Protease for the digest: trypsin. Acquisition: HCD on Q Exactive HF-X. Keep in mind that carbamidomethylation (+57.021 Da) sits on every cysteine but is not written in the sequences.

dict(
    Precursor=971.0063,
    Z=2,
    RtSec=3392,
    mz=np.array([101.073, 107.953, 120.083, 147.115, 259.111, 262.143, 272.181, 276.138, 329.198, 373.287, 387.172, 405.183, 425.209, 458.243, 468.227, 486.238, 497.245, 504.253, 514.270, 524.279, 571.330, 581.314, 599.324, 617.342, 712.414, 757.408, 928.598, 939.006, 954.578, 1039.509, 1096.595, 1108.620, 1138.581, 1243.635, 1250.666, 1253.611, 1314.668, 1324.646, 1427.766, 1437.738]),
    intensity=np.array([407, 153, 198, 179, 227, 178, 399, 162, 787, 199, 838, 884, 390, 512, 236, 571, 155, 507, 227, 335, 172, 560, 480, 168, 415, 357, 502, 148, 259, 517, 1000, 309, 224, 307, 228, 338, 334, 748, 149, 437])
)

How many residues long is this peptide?
Peptide length = 17 residues.

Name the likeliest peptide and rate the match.
* ISANQLAM(ox)PEIWIEPGR (90%)

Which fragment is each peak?
y(9) 1096.595, y(3) 329.198, y(4) 458.243, imm(Q) 101.073, y(6) 757.408, y(11) 1314.668, y(10) 1243.635, y(11)-CH4SO 1250.666, b(5) 514.270, y(5) 571.330, b(5)-NH3 497.245, y(12) 1427.766
Apparently also in the isolation window: EFQVIADVGEDTIVYDK (2+), giving y(1) 147.115, y(2) 262.143, b(3) 405.183, y(3) 425.209, b(4) 504.253, y(4) 524.279, b(5) 617.342, y(9) 1039.509, y(10) 1138.581, y(11) 1253.611, y(12) 1324.646, y(13) 1437.738